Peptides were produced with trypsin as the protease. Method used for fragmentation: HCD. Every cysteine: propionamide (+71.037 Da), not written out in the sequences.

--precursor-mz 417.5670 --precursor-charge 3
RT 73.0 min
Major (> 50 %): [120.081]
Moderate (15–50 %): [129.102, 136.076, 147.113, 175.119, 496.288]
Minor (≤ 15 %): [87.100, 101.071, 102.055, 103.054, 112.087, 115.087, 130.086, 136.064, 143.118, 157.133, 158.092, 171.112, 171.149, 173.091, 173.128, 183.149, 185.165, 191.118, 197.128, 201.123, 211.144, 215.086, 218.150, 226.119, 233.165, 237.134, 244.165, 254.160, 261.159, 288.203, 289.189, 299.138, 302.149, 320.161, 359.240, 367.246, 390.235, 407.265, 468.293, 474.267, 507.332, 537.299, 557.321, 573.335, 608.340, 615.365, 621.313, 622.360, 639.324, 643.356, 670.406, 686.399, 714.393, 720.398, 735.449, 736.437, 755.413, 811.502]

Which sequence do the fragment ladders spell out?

The precursor appears at m/z 417.5670 with charge 3+; its neutral mass is 1249.679 Da.

Start at 19.018 (water plus a proton) and follow the y series from the C-terminus:
y1 147.113: +128.095 = K
y2 218.150: +71.037 = A
y3 289.189: +71.039 = A
y4 390.235: +101.046 = T
y5 537.299: +147.064 = F
y6 608.340: +71.041 = A
y7 755.413: +147.073 = F
Step from the final y ion to the whole peptide (MH+): 495.27 = a gap (residues unknown)

Here is the b series, read from the N-terminus and starting from a proton (1.007):
b2 254.160: +253.153 = a gap consistent with P + R
b3 367.246: +113.086 = L/I
b4 496.288: +129.042 = E
b5 643.356: +147.068 = F
b6 714.393: +71.037 = A

From these steps alone: [253.153 Da]LEFAFTAAK. Read L as L or I.

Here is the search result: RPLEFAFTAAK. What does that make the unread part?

RP accounts for the 253.153 gap (calc. 253.154).
The peptide's calculated mass is 1249.682 Da.

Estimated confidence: 0.99
Identified fragments: [(102.06, "E immonium"), (112.09, "R-NH3 immonium"), (120.08, "F immonium"), (129.10, "y(1)-H2O"), (130.09, "y(1)-NH3"), (147.11, "y(1)"), (173.09, "int(TA)"), (175.12, "b(3)-H2O^2"), (183.15, "int(PL-CO)"), (201.12, "y(2)-NH3"), (211.14, "int(PL)"), (218.15, "y(2)"), (237.13, "b(2)-NH3"), (254.16, "b(2)"), (289.19, "y(3)"), (302.15, "int(AFT-H2O)"), (320.16, "int(AFT)"), (367.25, "b(3)"), (390.24, "y(4)"), (468.29, "a(4)"), (496.29, "b(4)"), (537.30, "y(5)"), (608.34, "y(6)"), (615.37, "a(5)"), (643.36, "b(5)"), (686.40, "a(6)"), (714.39, "b(6)"), (755.41, "y(7)")]